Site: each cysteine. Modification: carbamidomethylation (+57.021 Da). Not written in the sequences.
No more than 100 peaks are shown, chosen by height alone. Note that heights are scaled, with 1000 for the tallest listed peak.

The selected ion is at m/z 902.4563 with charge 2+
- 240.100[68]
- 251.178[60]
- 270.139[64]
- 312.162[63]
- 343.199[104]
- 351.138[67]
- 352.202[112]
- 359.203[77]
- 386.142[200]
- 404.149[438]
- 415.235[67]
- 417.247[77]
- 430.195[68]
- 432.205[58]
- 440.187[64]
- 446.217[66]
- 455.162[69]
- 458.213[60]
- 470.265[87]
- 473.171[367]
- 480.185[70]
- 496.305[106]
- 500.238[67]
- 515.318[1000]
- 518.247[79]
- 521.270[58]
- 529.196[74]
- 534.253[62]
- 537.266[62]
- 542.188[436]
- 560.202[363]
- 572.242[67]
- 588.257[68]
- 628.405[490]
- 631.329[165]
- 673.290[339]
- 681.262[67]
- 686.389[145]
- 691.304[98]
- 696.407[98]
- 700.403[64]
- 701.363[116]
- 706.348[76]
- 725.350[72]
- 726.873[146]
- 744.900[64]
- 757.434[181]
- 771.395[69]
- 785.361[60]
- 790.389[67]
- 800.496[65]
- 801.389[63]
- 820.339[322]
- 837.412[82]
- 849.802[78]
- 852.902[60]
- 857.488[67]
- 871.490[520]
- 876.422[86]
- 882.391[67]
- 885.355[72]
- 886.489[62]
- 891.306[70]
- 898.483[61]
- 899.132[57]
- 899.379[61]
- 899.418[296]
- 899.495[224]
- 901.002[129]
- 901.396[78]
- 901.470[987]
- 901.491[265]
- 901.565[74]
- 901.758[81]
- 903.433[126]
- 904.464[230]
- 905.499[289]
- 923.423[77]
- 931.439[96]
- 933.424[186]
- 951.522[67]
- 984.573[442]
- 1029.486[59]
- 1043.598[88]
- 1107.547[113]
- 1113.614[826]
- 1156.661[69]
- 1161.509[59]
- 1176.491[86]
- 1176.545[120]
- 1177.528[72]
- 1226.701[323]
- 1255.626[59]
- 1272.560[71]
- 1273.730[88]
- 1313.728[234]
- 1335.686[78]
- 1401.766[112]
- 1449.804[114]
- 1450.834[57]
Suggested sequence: (ac)-METSSIEINELPVATK (99%)
Calculated monoisotopic mass: 1802.8972 Da
Error: +0.5 ppm
Matched intensity: 42%
Backbone bonds with an ion: 8 of 15
Order not fixed by the main ion series: M1-T3, N9-E10, P12-K16
What each peak is:
m/z 386.142: b3-H2O
m/z 404.149: b3
m/z 470.265: int(IEIN)
m/z 473.171: b4-H2O
m/z 515.318: y5
m/z 560.202: b5-H2O
m/z 628.405: y6
m/z 673.290: b6-H2O
m/z 691.304: b6
m/z 820.339: b7
m/z 871.490: y8
m/z 933.424: b8
m/z 984.573: y9
m/z 1113.614: y10
m/z 1226.701: y11
m/z 1272.560: b11-NH3
m/z 1313.728: y12

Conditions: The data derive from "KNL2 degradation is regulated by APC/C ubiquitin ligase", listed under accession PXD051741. The sample originates from Arabidopsis thaliana. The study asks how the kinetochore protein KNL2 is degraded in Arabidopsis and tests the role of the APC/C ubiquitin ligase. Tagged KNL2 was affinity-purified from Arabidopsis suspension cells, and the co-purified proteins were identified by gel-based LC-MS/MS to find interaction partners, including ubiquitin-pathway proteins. Experimental condition: extract: IgG bead affinity purification, in-gel tryptic digest. Proteins were proteolysed with trypsin. MS used: maXis.